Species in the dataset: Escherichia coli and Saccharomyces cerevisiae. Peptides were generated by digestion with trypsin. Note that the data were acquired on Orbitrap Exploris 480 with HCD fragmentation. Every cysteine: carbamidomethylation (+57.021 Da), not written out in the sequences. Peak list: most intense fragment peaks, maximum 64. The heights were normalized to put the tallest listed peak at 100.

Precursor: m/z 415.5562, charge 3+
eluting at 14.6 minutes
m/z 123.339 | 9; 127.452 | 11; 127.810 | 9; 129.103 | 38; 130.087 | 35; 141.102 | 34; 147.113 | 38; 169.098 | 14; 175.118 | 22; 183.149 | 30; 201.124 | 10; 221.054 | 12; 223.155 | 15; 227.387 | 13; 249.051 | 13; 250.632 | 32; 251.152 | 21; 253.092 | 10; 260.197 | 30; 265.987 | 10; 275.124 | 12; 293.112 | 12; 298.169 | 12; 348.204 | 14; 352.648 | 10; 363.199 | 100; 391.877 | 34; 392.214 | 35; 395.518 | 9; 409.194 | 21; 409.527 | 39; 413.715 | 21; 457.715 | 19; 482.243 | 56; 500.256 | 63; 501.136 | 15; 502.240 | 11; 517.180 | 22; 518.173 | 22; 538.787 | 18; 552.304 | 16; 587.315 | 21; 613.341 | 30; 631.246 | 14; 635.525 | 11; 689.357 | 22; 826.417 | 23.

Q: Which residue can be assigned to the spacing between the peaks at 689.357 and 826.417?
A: The gap is 137.060, which matches histidine (H), residue mass 137.059.

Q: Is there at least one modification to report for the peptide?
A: No, there is none to report.

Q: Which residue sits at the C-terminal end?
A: Lysine, i.e. K.

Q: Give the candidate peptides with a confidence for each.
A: APIHHHYELK
Confidence: 0.99

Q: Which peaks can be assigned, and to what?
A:
m/z 147.113: y1
m/z 260.197: y2
m/z 552.304: y4
m/z 689.357: y5
m/z 826.417: y6
m/z 413.715: y6^2
m/z 482.243: y7^2
m/z 538.787: y8^2
m/z 587.315: y9^2
m/z 391.877: y9^3
m/z 169.098: b2
m/z 129.103: y1-H2O
m/z 130.087: y1-NH3
m/z 141.102: a2
m/z 348.204: PIH internal
m/z 392.214: y9^3 iso1